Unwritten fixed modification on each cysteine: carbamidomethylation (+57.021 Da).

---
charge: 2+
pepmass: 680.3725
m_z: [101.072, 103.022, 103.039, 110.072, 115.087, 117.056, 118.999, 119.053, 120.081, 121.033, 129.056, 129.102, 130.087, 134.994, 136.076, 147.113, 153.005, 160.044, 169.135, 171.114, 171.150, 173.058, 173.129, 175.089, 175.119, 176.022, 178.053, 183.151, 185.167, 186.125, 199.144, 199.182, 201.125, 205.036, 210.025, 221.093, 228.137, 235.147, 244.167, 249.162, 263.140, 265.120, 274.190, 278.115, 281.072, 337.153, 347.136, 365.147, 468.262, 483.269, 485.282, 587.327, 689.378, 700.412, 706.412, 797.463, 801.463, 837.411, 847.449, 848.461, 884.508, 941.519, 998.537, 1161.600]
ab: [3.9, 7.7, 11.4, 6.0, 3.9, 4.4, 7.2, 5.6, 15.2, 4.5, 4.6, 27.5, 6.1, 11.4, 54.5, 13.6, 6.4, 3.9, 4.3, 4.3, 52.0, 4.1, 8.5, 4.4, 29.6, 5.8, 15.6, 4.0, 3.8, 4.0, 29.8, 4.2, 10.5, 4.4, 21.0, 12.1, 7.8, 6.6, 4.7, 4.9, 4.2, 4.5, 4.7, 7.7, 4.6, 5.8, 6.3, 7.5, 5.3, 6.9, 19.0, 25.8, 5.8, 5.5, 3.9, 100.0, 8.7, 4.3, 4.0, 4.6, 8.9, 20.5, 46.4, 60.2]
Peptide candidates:
1) VVYGGSPIGNQLR | 0.99
Precursor error: -0.1 ppm
Share of listed intensity explained: 57%
Bonds covered: 7 of 12
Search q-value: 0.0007
Protein match: ATP-dependent RNA helicase DED1 (DED1, P06634)
Cleavage: one end was not made by the enzyme
Fragment assignments: 175.119 -> y(1), 587.327 -> y(5), 700.412 -> y(6), 797.463 -> y(7), 941.519 -> y(9), 998.537 -> y(10), 1161.600 -> y(11), 199.144 -> b(2), 171.150 -> a(2), 171.114 -> int(IG), 221.093 -> int(YG), 235.147 -> int(VY-CO), 263.140 -> int(VY), 278.115 -> int(YGG), 365.147 -> int(YGGS), 101.072 -> immonium Q, 136.076 -> immonium Y

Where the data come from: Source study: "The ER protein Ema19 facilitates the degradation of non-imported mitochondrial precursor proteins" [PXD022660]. Species in the dataset: Chlamydomonas reinhardtii and Saccharomyces cerevisiae. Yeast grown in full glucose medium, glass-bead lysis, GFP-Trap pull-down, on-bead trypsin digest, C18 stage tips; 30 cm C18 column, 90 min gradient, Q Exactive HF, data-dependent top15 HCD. Sample details: material: cell lysate; medium: full medium with 2% glucose; extract: GFP-Trap co-immunoprecipitation, on-bead tryptic digest. The proteins underwent trypsin digestion. Mass spectrometer used: Q Exactive HF. Fragments with a clear isotope pattern were recalculated as singly charged ions.